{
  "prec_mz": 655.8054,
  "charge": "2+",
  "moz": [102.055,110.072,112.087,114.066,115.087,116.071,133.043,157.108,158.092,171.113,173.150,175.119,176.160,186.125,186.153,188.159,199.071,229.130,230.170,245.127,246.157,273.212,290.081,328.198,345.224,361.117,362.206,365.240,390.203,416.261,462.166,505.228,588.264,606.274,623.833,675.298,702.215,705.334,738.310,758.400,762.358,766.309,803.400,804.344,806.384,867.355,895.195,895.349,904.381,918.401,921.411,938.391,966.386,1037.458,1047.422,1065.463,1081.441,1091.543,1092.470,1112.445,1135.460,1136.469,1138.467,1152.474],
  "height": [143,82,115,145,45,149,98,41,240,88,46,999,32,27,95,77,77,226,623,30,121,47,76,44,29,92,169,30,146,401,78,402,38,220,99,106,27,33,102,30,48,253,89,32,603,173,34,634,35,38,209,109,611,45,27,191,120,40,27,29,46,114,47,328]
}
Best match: (+229.16)-C(+57.02)DTC(+57.02)EAVAR - 99%
Formula: C48[13C]4H88N15[15N]O19S2
Mass error: +0.4 ppm
Matched intensity: 77%
Cleavages seen: 8 of 8
Precursor neutral mass: 1309.596 Da
Specificity: one end was not made by the enzyme
Residues the ladder does not order: none
Peak annotations:
y1+ 175.12
y2+ 246.16
y3+ 345.22
y4+ 416.26
y6+ 705.33
y7+ 806.38
y8+ 921.41
b1+ 390.20
b2+ 505.23
b3+ 606.27
b4+ 766.31
b5+ 895.35
b6+ 966.39
b7+ 1065.46
y1-H2O+ 157.11
y1-NH3+ 158.09
y2-NH3+ 229.13
y3-NH3+ 328.20
y8-NH3+ 904.38
b3-H2O+ 588.26
a1+ 362.21
a4+ 738.31
a5+ 867.36
a6+ 938.39
a7+ 1037.46
int. AV 171.11
int. C(+57.02)E 290.08
int. C(+57.02)EA 361.12
int. TC(+57.02)EA 462.17
imm. E 102.06
imm. R-NH3 112.09
imm. C(cam) 133.04
intact tag 230.17

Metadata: The biological material was derived from Homo sapiens. Conditions of this sample: material: lysate mix of HEK293, K-562, HepG2 cells and placenta; method: kinobeads pull-down, TMT labelled. Digest: trypsin.